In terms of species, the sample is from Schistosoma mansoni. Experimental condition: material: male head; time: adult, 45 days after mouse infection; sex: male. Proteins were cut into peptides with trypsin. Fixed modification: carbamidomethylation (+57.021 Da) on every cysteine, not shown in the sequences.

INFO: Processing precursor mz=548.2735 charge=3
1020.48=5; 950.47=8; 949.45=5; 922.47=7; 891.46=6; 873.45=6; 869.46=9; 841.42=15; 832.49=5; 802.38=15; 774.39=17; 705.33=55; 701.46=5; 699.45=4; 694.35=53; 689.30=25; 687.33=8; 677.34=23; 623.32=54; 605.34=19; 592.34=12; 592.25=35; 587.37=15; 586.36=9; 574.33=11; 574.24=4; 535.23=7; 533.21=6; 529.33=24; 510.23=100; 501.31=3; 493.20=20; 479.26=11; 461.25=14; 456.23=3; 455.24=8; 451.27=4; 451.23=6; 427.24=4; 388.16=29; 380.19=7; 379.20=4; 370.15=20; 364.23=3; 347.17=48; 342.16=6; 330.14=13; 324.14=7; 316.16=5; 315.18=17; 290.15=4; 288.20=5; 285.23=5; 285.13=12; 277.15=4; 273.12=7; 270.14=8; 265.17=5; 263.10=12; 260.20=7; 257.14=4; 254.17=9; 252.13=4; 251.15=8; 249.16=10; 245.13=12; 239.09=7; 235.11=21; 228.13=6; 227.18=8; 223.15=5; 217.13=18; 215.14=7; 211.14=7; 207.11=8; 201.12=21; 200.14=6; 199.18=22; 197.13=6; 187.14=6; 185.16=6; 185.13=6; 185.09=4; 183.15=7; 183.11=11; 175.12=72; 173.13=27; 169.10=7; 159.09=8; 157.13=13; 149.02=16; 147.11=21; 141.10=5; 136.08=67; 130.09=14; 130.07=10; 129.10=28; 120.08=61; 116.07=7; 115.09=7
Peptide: SYHFGLPFALYGDR
Estimated probability: 99%
Also possible: none
Chemical formula: C79H107N19O20
Calculated monoisotopic mass: 1641.7940 Da
Share of listed intensity explained: 58%
Bonds covered: 11 of 13
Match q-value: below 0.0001
Source protein: Protein kinase domain-containing protein (A0A3Q0KTA0)
Protein positions: 318-331
Protein's organism: Schistosoma mansoni
Precursor neutral mass: 1641.799 Da
Order taken from the database: S1-H3
Peak annotations: [(510.23, "y4"), (175.12, "y1"), (136.08, "immonium Y"), (120.08, "immonium F"), (705.33, "b6"), (623.32, "y5"), (694.35, "y6"), (347.17, "y3"), (592.25, "b5"), (388.16, "b3"), (677.34, "b12^2+"), (370.15, "b3-H2O"), (493.20, "y4-NH3"), (217.13, "internal PF-CO"), (774.39, "a7"), (802.38, "b7"), (841.42, "y7"), (157.13, "internal AL-CO"), (330.14, "y3-NH3"), (245.13, "internal PF"), (285.13, "internal HF"), (249.16, "internal LY-CO"), (687.33, "b6-H2O"), (455.24, "internal HFGL"), (183.15, "internal LP-CO"), (211.14, "internal LP"), (273.12, "y2-NH3"), (535.23, "b4"), (342.16, "internal HFG"), (185.13, "internal AL"), (316.16, "internal PFA"), (1020.48, "b9"), (949.45, "b8"), (290.15, "y2"), (574.24, "b5-H2O"), (277.15, "internal LY"), (257.14, "internal HF-CO")]